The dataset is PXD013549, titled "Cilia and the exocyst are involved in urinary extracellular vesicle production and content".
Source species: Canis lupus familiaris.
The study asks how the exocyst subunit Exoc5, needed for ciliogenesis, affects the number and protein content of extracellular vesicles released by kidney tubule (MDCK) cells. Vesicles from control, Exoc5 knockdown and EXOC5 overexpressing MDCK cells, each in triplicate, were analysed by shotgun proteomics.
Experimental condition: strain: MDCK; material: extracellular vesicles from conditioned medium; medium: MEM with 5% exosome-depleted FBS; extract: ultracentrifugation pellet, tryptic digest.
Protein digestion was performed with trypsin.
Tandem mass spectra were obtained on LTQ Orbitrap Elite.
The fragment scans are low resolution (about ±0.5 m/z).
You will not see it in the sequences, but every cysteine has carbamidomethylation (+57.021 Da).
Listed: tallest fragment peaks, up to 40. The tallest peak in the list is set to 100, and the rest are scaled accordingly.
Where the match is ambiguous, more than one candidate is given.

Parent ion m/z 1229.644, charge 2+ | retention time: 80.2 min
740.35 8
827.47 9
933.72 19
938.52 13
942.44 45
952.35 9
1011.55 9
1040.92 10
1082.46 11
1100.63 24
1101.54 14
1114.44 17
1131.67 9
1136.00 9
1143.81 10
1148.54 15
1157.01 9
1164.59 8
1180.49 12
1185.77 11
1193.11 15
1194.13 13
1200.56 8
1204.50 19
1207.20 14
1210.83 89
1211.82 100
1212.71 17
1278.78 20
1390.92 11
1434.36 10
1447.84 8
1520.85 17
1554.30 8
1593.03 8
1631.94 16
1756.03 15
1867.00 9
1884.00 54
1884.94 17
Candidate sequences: unidentified